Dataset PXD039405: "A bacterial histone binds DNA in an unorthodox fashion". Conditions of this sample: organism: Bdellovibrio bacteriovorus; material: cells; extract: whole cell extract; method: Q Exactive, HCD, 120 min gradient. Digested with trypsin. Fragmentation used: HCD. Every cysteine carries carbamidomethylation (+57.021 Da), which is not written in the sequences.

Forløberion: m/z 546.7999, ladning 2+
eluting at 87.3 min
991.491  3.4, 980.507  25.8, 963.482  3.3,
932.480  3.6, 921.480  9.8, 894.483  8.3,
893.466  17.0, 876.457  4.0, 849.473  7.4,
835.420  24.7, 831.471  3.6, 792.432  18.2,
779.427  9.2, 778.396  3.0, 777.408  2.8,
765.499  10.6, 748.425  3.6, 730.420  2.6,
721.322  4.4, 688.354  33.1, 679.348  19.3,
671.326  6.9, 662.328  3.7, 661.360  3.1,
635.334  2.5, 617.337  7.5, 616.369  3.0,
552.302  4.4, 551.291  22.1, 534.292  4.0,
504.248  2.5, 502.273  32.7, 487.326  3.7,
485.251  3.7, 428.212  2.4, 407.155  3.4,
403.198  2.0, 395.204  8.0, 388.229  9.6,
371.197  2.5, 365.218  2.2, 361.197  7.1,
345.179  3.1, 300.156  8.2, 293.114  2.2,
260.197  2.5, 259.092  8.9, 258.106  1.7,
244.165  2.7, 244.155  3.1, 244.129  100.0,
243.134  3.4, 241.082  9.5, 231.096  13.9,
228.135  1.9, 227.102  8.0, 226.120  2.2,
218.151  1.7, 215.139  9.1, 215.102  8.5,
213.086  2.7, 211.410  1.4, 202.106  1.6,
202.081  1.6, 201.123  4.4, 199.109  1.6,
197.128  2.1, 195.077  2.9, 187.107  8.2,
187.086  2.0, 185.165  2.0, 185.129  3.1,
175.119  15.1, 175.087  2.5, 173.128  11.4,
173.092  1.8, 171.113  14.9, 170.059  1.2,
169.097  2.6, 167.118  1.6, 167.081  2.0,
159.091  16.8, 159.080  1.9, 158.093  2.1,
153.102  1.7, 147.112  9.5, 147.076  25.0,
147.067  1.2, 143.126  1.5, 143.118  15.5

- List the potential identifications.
  KYELTLTPQ
Certainty: confident, 98%

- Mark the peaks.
  - 147.076: y1
- 244.129: y2
- 345.179: y3
- 534.292: b4
- 635.334: b5
- 748.425: b6
- 849.473: b7
- 226.120: y2-H2O
- 227.102: y2-NH3
- 403.198: b3-H2O
- 617.337: b5-H2O
- 730.420: b6-H2O
- 831.471: b7-H2O
Probably co-isolated: ISNYENLLK (2+), giving y1 147.112, b2 201.123, y2 260.197, y4 487.326, y5 616.369, y6 779.427, y7 893.466, y8 980.507